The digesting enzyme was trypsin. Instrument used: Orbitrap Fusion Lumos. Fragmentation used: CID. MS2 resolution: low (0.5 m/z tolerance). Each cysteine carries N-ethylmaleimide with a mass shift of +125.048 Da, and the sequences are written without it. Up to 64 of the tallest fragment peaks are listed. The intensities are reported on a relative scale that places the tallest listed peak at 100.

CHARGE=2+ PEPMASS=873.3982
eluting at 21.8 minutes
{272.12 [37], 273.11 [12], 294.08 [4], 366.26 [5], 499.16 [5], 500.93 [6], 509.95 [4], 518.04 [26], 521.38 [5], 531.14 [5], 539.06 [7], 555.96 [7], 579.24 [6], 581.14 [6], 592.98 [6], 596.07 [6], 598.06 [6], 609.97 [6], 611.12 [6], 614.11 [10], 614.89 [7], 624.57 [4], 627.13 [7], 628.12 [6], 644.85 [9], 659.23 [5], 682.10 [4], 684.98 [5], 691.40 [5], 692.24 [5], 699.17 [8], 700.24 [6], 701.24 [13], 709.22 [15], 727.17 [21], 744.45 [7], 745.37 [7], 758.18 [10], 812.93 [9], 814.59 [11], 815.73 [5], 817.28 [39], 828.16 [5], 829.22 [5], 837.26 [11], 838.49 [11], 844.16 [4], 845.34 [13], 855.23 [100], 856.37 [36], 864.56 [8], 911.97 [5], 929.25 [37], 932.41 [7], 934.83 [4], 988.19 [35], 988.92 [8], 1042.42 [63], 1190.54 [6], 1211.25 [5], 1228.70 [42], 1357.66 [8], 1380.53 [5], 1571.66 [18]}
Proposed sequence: RAQAEEEDLADEVDR (99%)
PTMs: none | Formula: C69H112N22O31 | Mass error: -2.6 ppm | Explained intensity: 39% | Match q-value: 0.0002 | Residues whose order the peaks leave open: R1-E5, A10-D11, V13-D14
Labelled peaks: {"1042.42": "b9", "1228.70": "b11", "817.28": "y7", "272.12": "y2-18", "929.25": "b8", "518.04": "y4", "1571.66": "b14", "814.59": "b7", "864.56": "p-18^2+", "1357.66": "b12", "932.41": "y8", "539.06": "b5-17", "1190.54": "y10", "815.73": "b7 isotope", "531.14": "y9^2+"}